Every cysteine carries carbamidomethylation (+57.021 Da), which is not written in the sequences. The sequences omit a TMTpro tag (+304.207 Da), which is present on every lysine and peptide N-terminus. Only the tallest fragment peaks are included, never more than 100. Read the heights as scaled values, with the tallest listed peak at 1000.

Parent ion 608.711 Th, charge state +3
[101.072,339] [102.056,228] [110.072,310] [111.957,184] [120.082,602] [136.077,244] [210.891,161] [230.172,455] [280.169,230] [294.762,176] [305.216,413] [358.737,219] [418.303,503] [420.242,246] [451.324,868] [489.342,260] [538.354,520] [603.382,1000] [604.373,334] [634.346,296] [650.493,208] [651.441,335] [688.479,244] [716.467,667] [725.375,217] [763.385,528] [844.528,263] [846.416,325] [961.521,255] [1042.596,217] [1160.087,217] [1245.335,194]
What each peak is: {"imm Q": 101.072, "imm E": 102.056, "tag ion": 305.216, "b1": 418.303, "y1": 451.324, "b2": 489.342, "y2": 538.354, "b3": 603.382, "y3": 651.441, "b4": 716.467, "b5": 844.528, "b7-H2O": 1042.596}
Top candidate: IANLQESLLSK (confidence 99%)
Matched intensity: 50%
Cleavages seen: 8 of 10
From protein: Centrosomal protein of 135 kDa (Cep135, Q6P5D4)
Position in protein: 750-760
Taxon: Mus musculus
Order not shown by the fragments: E6-L8

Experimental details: The sample was prepared from Mus musculus. Chronic restraint stress was used to model depression in mice, and proteins of the medial prefrontal cortex were compared between stressed and control mice by TMT-labelled quantitative proteomics. Differential proteins were analysed for functional enrichment, pointing to synaptic function, autophagy and Wnt2b/beta-catenin signalling. The sample: material: medial prefrontal cortex. Proteolytic enzyme: trypsin. Measured on Orbitrap Fusion Lumos.